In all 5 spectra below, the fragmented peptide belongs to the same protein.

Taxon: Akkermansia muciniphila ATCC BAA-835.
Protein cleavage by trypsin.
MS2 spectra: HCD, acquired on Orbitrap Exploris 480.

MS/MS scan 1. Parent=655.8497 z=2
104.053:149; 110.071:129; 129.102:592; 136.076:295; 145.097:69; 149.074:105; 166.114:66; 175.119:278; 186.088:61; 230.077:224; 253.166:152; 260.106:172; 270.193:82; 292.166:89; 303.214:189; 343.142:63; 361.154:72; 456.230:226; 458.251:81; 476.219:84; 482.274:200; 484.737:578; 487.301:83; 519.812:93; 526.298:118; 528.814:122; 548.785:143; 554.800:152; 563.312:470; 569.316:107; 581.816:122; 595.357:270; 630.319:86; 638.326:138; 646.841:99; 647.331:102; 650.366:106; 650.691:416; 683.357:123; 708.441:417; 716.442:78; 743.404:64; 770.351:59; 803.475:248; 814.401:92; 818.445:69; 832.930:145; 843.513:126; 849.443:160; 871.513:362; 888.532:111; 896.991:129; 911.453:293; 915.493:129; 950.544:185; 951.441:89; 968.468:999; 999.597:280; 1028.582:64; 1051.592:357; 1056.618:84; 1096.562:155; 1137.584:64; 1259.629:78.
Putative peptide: MQTFSTKAQLR
Confidence: high
Assigned peaks: immonium M 104.053 | y1 175.119 | b2 260.106 | b3-H2O 343.142 | b3 361.154 | y4 487.301 | y9++ 526.298 | y10-NH3++ 581.816 | precursor-H2O++ 646.841 | precursor-NH3++ 647.331 | y6 716.442 | y7 803.475 | y8 950.544 | y9 1051.592
Probable co-eluting peptide: LRPDLIYKGPMNHEKR (3+), giving b2 270.193 | y2 303.214 | b4 482.274 | y4 569.316 | b5 595.357 | y5 683.357 | b6 708.441 | y6 814.401 | y7 911.453 | y8 968.468 | b8 999.597 | b9 1056.618 | y9 1096.562 | y10 1259.629

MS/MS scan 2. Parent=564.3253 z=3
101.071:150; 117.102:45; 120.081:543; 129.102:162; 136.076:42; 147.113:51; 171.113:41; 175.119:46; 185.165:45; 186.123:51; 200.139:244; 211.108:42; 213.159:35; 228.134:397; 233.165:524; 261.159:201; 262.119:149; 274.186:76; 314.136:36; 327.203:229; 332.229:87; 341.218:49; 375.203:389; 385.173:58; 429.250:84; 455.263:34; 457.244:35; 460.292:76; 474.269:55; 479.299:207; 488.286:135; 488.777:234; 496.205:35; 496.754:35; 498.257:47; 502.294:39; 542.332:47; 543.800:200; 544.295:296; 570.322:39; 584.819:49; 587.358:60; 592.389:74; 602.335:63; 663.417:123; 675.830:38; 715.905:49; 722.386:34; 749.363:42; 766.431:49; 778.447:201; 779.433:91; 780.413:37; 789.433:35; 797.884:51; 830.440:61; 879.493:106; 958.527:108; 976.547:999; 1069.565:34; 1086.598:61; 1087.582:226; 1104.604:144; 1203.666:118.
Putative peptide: LFNLVQPTDAIFGKK
Confidence: high
Assigned peaks: immonium Q 101.071 | immonium F 120.081 | y1-H2O 129.102 | y1 147.113 | int. LV-CO 185.165 | int. GK 186.123 | int. NL-CO 200.139 | int. LV 213.159 | int. NL 228.134 | a2 233.165 | b2 261.159 | int. FN 262.119 | int. PTD 314.136 | int. NLV 327.203 | y3 332.229 | int. LVQ 341.218 | b3 375.203 | int. PTDA 385.173 | int. NLVQ 455.263 | a4 460.292 | int. FNLV 474.269 | y4 479.299 | b4 488.286 | y9++ 488.777 | int. PTDAI 498.257 | y10-H2O++ 543.800 | y10-NH3++ 544.295 | b5-NH3 570.322 | b5 587.358 | y11++ 602.335 | y6 663.417 | y13++ 715.905 | y7 778.447 | y14++ 789.433 | y8 879.493 | y9-H2O 958.527 | y9 976.547 | y10-H2O 1086.598 | y10-NH3 1087.582 | y10 1104.604 | y11 1203.666

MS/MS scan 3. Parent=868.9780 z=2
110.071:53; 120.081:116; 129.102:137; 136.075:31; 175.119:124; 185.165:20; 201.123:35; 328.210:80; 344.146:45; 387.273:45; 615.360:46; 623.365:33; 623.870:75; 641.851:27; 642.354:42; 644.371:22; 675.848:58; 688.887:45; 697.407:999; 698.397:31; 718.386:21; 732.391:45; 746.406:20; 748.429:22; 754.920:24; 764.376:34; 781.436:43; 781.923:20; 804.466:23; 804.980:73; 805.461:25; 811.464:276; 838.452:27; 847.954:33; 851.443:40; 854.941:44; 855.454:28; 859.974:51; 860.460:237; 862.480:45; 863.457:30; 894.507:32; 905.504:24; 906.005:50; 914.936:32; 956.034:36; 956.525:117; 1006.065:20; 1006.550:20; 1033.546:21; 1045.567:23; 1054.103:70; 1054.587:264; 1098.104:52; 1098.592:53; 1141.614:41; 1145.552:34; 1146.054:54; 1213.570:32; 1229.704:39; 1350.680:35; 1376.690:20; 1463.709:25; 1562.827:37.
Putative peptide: DLDFPVRIHGAEIVR
Confidence: high
Assigned peaks: immonium H 110.071 | immonium F 120.081 | y1 175.119 | a2 201.123 | b3 344.146 | y3 387.273 | y11-NH3++ 615.360 | y11++ 623.870 | y6 644.371 | b12++ 675.848 | y12-NH3++ 688.887 | y12++ 697.407 | b13++ 732.391 | y13-NH3++ 746.406 | y13++ 754.920 | y7 781.436 | b14++ 781.923 | y14++ 811.464 | precursor-H2O++ 859.974 | precursor-NH3++ 860.460 | y8 894.507 | b8 956.525 | y11-NH3 1229.704 | b12 1350.680 | b14 1562.827

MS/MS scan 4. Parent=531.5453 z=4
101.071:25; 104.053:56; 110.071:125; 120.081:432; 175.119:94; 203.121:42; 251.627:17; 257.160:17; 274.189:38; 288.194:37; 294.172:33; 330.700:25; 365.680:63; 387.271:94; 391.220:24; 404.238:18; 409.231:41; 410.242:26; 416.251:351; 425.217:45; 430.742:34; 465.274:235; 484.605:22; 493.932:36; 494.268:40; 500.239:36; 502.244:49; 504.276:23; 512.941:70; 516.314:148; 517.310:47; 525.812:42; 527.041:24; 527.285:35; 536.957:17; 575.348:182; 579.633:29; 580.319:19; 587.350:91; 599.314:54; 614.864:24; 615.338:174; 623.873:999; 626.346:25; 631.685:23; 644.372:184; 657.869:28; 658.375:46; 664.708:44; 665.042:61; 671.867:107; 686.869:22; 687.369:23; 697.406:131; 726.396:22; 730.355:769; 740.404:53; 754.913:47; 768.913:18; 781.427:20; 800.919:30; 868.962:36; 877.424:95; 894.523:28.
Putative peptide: MVRDLDFPVRIHGAEIVR
Confidence: high
Assigned peaks: immonium M 104.053 | immonium H 110.071 | immonium F 120.081 | y1 175.119 | a2 203.121 | b4++ 251.627 | y2-NH3 257.160 | y2 274.189 | b6++ 365.680 | y3 387.271 | y7++ 391.220 | y11+++ 416.251 | y12+++ 465.274 | b12+++ 493.932 | b12+++ iso1 494.268 | b4 502.244 | b13+++ 512.941 | y4 516.314 | y9++ 525.812 | precursor-H2O++++ 527.041 | precursor-NH3++++ 527.285 | y10++ 575.348 | b15+++ 579.633 | y5 587.350 | y11-H2O++ 614.864 | b5 615.338 | y11++ 623.873 | y16+++ 631.685 | y6 644.372 | y17+++ 664.708 | y17+++ iso1 665.042 | b11++ 671.867 | y12++ 697.406 | b6 730.355 | b12++ 740.404 | y13++ 754.913 | b13++ 768.913 | y7 781.427 | b15++ 868.962 | b7 877.424 | y8 894.523

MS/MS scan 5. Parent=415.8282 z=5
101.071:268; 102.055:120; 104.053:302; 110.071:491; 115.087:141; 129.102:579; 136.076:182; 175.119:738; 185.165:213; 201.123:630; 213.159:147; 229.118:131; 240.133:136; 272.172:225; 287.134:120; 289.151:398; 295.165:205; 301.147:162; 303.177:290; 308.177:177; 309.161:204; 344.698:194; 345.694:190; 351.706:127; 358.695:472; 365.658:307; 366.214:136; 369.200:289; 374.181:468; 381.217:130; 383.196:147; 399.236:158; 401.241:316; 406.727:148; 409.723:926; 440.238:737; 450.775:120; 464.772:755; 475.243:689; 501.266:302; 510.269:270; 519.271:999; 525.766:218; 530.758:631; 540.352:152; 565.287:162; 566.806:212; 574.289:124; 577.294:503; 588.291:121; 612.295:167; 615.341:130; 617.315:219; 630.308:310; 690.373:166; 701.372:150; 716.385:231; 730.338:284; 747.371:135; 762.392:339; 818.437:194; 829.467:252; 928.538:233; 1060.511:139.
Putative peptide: KHDHVVLVPTMGALHAGHR
Confidence: high
Assigned peaks: immonium M 104.053 | immonium H 110.071 | y1 175.119 | int. VL-CO 185.165 | int. VL 213.159 | y5++ 289.151 | b5++ 309.161 | y6++ 345.694 | b6++ 358.695 | y3 369.200 | y11+++ 383.196 | b7-NH3++ 406.727 | y8++ 409.723 | y4 440.238 | b8++ 464.772 | y9++ 475.243 | y10++ 525.766 | y11-H2O++ 565.287 | y11++ 574.289 | y5 577.294 | b5 617.315 | y6 690.373 | b6 716.385 | y8 818.437 | b7 829.467 | b8 928.538

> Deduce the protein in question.
Pantothenate synthetase (panC, B2UND0).

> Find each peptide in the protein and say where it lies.
MQTFSTKAQLR (1-11), KHDHVVLVPTMGALHAGHR (20-38), LFNLVQPTDAIFGKK (138-152), MVRDLDFPVRIHGAEIVR (163-180), DLDFPVRIHGAEIVR (166-180).

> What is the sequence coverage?
They cover 63 of 281 residues (22%).